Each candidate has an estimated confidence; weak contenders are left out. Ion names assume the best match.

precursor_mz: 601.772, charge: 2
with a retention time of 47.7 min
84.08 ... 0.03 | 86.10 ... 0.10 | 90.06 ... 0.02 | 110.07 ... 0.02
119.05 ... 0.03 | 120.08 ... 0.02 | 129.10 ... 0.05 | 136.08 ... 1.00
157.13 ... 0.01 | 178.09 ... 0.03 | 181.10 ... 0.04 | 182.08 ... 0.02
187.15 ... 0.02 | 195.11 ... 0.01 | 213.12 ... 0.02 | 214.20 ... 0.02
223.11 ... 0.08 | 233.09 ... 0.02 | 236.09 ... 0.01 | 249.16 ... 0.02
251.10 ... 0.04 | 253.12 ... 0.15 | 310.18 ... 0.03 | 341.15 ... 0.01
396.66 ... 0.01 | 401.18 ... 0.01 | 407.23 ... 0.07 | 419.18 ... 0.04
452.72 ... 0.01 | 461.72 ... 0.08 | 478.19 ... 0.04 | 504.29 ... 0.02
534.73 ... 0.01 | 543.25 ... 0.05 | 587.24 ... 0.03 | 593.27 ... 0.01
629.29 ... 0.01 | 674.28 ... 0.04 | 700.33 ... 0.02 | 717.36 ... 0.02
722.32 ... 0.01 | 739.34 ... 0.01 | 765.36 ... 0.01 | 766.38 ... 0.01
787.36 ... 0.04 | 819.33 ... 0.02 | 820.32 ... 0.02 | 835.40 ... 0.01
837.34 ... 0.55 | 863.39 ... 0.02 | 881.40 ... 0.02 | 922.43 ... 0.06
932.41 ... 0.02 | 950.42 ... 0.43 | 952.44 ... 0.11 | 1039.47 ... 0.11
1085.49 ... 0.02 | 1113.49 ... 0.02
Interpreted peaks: y1 90.06, y2 253.12, y6 766.38, y7 881.40, y8 952.44, y9 1039.47, b2 251.10, b5 593.27, b6 722.32, b7 837.34, b7^2+ 419.18, b8 950.42, b9 1113.49, y7-H2O 863.39, b2-H2O 233.09, b7-H2O 819.33, b7-NH3 820.32, b8-H2O 932.41, a2 223.11, a8 922.43, a9 1085.49, int DRE 401.18, immonium L/I 86.10, immonium Y 136.08
Sequences that fit:
1. YSADREDLYA (prob. 99%)
Modified residues: none
Molecular formula: C52H75N13O20
Monoisotopic mass: 1201.5251 Da
Explained intensity: 77%
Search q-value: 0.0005
Organism: Homo sapiens
Precursor neutral mass: 1201.529 Da

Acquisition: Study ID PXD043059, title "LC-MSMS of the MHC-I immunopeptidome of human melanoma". Species: Homo sapiens. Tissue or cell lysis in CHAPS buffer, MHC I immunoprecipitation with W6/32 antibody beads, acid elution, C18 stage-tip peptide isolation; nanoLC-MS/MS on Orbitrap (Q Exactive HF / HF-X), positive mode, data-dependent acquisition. Recorded for this sample: extract: MHC class I immunoprecipitated peptides. No enzymatic digestion preceded the measurement of these peptides.